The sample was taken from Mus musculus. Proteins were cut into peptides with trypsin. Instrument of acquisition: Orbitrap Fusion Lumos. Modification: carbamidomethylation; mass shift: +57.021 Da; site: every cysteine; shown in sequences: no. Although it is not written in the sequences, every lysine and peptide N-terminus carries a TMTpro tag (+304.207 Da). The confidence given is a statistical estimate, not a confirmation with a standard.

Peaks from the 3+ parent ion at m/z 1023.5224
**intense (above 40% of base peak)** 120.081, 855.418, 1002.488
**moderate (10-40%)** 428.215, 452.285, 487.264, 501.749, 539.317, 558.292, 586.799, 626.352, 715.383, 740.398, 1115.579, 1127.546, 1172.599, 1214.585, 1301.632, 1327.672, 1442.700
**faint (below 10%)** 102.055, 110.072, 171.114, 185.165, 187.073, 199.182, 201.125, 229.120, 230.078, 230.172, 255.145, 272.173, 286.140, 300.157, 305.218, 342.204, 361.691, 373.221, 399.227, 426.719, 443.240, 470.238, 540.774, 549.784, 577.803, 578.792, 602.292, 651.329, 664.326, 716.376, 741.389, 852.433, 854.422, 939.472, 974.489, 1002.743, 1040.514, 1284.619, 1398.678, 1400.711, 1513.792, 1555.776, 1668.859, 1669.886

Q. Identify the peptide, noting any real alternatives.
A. {"FSSNDFLGEVLIDLSSTSHLDNTPR": 0.99}

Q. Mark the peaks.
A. y2 272.173; y3 373.221; y4 487.264; y5 602.292; y6 715.383; y7 852.433; y7 2+ 426.719; y8 939.472; y8 2+ 470.238; y9 1040.514; y10 1127.546; y11 1214.585; y12 1327.672; y12 2+ 664.326; y13 1442.700; y14 1555.776; y15 1668.859; b1 452.285; b2 539.317; b3 626.352; b4 740.398; b5 855.418; b6 1002.488; b7 1115.579; b8 1172.599; b9 1301.632; b10 1400.711; b11 1513.792; y2-NH3 255.145; b9-NH3 1284.619; a6 974.489; int(LG) 171.114; int(GE) 187.073; int(LS) 201.125; int(EV) 229.120; int(ND) 230.078; int(GEV) 286.140; int(LGE) 300.157; int(EVL) 342.204; int(LGEV) 399.227; imm(E) 102.055; imm(H) 110.072; imm(F) 120.081; tag ion 305.218

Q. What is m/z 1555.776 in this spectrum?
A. It is y14 at m/z 1555.776: the last 14 residues (IDLSSTSHLDNTPR), charge 1+.

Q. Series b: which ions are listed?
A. b1, b2, b3, b4, b5, b6, b7, b8, b9, b10 and b11.